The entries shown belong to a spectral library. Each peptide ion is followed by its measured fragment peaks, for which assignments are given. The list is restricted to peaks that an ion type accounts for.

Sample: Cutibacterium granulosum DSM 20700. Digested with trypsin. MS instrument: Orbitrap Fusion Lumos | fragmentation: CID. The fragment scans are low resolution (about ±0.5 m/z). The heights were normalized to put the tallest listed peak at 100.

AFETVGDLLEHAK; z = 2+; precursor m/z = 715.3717
882.54 <100> y8
883.49 <57> y8 iso1
530.32 <33> b5-H2O
484.27 <29> y4
597.41 <28> y5
706.66 <19> precursor-H2O++
981.63 <19> y9
1082.65 <19> y10
355.18 <15> y3
1212.72 <15> b11
431.20 <15> b4-H2O
1083.69 <14> y10 iso1
982.58 <13> y9 iso1
548.35 <13> b5
606.55 <13> y11++
710.47 <12> y6
541.81 <11> y10++
531.34 <11> b5-H2O iso1
449.20 <11> b4
825.50 <10> y7
485.30 <9> y4 iso1
1213.63 <8> b11 iso1
928.62 <8> b9-H2O
598.39 <7> y5 iso1
587.25 <7> b6-H2O
348.20 <6> b3
946.62 <5> b9
1211.69 <5> y11
219.10 <5> b2
711.36 <5> y6 iso1
833.43 <4> b8
1075.59 <4> b10
815.46 <4> b8-H2O
864.42 <4> y8-H2O
1283.75 <3> b12
450.16 <3> b4 iso1
947.57 <3> b9 iso1
549.31 <3> b5 iso1
320.19 <3> a3
356.21 <3> y3 iso1
816.42 <2> b8-H2O iso1
Confidence: firm, 99%

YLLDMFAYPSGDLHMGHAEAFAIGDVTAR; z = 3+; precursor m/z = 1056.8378
1076.87 <100> y21++
1193.93 <30> y23++
1017.50 <19> b8
999.51 <18> b8-H2O
1158.27 <15> y22++
1149.66 <12> y11
965.07 <11> y27+++
1220.62 <11> y12
505.25 <9> b4
446.37 <9> y4
1219.68 <8> b22++
956.18 <8> y18++
898.53 <8> y17++
802.48 <7> y8
927.31 <6> y26+++
731.25 <6> y7
Confidence: firm, 99%